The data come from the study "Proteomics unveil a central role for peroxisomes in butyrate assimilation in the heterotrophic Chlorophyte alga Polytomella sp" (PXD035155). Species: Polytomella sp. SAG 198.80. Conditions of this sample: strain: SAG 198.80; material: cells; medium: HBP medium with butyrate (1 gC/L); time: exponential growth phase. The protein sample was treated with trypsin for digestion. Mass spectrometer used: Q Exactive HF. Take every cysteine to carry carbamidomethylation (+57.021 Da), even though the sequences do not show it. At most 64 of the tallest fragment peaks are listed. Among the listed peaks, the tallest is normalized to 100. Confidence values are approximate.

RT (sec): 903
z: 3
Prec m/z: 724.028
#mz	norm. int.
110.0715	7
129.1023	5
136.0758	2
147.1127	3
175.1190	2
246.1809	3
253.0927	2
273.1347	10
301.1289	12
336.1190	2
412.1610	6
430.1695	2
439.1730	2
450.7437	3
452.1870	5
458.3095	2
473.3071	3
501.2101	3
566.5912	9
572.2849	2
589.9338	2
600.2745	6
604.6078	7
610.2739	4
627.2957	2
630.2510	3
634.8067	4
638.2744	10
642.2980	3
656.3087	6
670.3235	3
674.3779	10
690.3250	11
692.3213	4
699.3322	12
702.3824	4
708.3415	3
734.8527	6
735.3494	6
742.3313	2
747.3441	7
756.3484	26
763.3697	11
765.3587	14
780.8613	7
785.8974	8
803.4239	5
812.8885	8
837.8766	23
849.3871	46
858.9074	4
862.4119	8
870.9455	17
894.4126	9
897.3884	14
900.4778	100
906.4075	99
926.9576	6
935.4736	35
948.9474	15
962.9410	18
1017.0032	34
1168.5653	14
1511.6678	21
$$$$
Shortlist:
1) HYEAVVFRHEAEGGDNLVK	99%
Mods: none
Formula: C96H144N28O30
Explained intensity: 54%
Cleavages seen: 15 of 18
Source protein: Citrate synthase (PPAR00522_LOCUS16963, A0A7S0VEM7)
Measured neutral mass: 2169.062 Da
Residues whose order the peaks leave open: F7-R8, H9-E10, G14-D15
What each peak is:
147.1127,y(1) +K
246.1809,y(2) +V
473.3071,y(4) +NL
702.3824,y(7) +GGD
1168.5653,y(11)
785.8974,y(14)^2+ +VFR
870.9455,y(16)^2+ +AV
935.4736,y(17)^2+ +E
1017.0032,y(18)^2+ +Y
301.1289,b(2) +HY
430.1695,b(3) +E
501.2101,b(4) +A
600.2745,b(5) +V
699.3322,b(6) +V
634.8067,b(10)^2+
670.3235,b(11)^2+ +A
734.8527,b(12)^2+ +E
763.3697,b(13)^2+ +G
849.3871,b(15)^2+ +GD
906.4075,b(16)^2+ +N
962.9410,b(17)^2+ +L
129.1023,y(1)-H2O
926.9576,y(17)-NH3^2+
412.1610,b(3)-H2O
897.3884,b(16)-H2O^2+
273.1347,a(2)
572.2849,a(5)
110.0715,H immonium
136.0758,Y immonium
735.3494,b(12)^2+ isotope